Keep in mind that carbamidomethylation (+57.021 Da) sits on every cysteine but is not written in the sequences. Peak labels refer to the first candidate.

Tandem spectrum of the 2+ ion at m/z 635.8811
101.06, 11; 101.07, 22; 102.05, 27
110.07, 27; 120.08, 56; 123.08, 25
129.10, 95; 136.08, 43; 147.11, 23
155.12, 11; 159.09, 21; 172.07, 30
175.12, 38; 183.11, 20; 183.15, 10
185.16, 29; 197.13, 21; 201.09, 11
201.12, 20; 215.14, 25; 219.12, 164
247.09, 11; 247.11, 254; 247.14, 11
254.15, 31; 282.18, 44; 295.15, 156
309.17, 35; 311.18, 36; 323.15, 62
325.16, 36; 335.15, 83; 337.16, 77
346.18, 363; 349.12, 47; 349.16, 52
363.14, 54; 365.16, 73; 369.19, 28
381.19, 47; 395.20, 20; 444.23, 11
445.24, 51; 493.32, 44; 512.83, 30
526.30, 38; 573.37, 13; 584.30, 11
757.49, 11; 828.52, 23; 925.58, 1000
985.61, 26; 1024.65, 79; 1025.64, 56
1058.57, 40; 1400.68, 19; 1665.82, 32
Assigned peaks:
175.12 y1 +R
573.37 y4 +K(+72.02)VV
757.49 y6 +AL
828.52 y7 +A
925.58 y8 +P
1024.65 y9 +V
512.83 y9²⁺
247.11 b2 +M(+15.99)V
346.18 b3 +V
183.11 b2-CH4SO
282.18 b3-CH4SO
219.12 a2
197.13 int VP
Leading candidate: M(+15.99)VVPAALK(+72.02)VVR
Conf.: favoured

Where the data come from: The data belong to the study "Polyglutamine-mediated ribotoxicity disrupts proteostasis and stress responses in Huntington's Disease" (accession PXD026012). The study covers Homo sapiens and Mus musculus. The study asks how polyglutamine-expanded huntingtin disrupts translation, leading to ribosome pausing, collisions and eIF5A depletion in Huntington's disease models. Proteomics was done on isolated polysomes, including RNase-digested polysomes, and on detergent-resistant aggregate fractions from HD mouse brain and cultured cells. Conditions of this sample: method: HCD, Orbitrap MS/MS peak list (MaxQuant). Protease: trypsin. Where isotope peaks gave a fragment's charge, it was converted to its singly charged m/z.